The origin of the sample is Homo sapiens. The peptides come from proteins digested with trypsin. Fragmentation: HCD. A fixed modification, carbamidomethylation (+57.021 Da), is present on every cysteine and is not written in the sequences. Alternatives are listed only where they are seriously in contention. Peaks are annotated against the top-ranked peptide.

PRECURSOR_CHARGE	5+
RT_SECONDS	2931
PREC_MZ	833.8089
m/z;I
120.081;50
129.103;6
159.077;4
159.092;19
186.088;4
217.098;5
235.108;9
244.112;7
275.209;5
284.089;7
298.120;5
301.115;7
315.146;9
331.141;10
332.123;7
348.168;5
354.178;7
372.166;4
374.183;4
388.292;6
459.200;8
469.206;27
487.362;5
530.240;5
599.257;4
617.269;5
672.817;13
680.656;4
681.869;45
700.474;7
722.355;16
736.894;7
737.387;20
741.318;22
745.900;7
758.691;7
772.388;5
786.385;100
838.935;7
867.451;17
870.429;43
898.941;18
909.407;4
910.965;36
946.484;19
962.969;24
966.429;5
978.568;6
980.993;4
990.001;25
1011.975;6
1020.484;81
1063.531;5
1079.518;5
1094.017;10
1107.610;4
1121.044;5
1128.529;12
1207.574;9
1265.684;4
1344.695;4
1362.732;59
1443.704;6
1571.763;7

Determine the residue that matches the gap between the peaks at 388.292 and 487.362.
Gap: 99.070 | Match: valine (V) | Residue mass: 99.068

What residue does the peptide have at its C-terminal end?
Lysine, written K.

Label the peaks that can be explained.
* 275.209 = y2 +KK
* 388.292 = y3 +L
* 487.362 = y4 +V
* 700.474 = y6 +NV
* 978.568 = y8 +YD
* 1107.610 = y9 +E
* 1265.684 = y11 +GT
* 1362.732 = y12 +P
* 681.869 = y12++
* 745.900 = y13++ +Q
* 838.935 = y14++ +W
* 867.451 = y15++ +G
* 910.965 = y16++ +S
* 946.484 = y17++ +A
* 990.001 = y18++ +S
* 1063.531 = y19++ +F
* 1121.044 = y20++ +D
* 741.318 = b7
* 909.407 = b9 +PA
* 966.429 = b10 +G
* 1079.518 = b11 +L
* 1207.574 = b12 +Q
* 672.817 = b13++ +H
* 1443.704 = b14 +V
* 722.355 = b14++
* 1571.763 = b15 +Q
* 786.385 = b15++
* 870.429 = b17++ +PA
* 898.941 = b18++ +G
* 962.969 = b19++ +Q
* 1020.484 = b20++ +D
* 680.656 = b20+++
* 1094.017 = b21++ +F
* 758.691 = b22+++ +S
* 129.103 = y1-H2O
* 736.894 = y13-H2O++
* 737.387 = y13-NH3++
* 980.993 = y18-H2O++
* 1011.975 = b20-NH3++
* 1128.529 = b22-H2O++
* 159.077 = int SA
* 186.088 = int GQ
* 217.098 = int FS-H2O
* 235.108 = int FS
* 301.115 = int GQD
* 315.146 = int WQ
* 331.141 = int SGW
* 354.178 = int QPAG
* 372.166 = int GWQ
* 459.200 = int SGWQ
* 469.206 = int PAGQD
* 120.081 = imm. F
* 159.092 = imm. W

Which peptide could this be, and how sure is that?
[-17.0265]-QATADRDPAGLQHVQPAGQDFSASGWQPGTEYDNVVLKK
Certainty: 99%

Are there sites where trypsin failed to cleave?
missed=2; after R6 and K38.

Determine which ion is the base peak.
You are looking at b15++ at m/z 786.385, which corresponds to the first 15 residues (QATADRDPAGLQHVQ), charge 2+.

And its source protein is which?
Docking protein 2 (DOK2, O60496), residues 371 to 409.